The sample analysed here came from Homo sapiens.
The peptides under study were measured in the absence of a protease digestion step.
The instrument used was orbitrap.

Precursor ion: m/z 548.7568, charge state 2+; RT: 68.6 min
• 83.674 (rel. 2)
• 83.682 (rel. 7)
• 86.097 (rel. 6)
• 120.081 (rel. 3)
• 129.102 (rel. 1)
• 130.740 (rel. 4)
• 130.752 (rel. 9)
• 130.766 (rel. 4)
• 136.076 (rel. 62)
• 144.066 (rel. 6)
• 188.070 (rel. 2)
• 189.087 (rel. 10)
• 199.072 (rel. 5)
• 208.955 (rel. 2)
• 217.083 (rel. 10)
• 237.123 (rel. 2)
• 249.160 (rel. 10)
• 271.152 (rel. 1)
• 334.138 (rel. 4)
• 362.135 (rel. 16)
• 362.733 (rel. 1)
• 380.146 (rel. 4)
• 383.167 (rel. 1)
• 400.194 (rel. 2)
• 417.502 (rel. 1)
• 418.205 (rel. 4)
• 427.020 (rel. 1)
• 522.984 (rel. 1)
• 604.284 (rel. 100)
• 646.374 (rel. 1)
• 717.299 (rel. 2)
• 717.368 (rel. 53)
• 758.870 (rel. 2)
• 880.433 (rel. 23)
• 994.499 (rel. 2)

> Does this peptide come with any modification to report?
No reportable modification.

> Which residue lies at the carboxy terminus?
It is tryptophan (W).

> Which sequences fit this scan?
DTYLGGREW, probability 0.99

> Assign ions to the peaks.
y2 (334.138), y5 (604.284), y6 (717.368), y7 (880.433), b2 (217.083), b3 (380.146), b2-H2O (199.072), b3-H2O (362.135), a2 (189.087), int. GGR (271.152), int. GGRE (400.194), immonium L/I (86.097), immonium Y (136.076)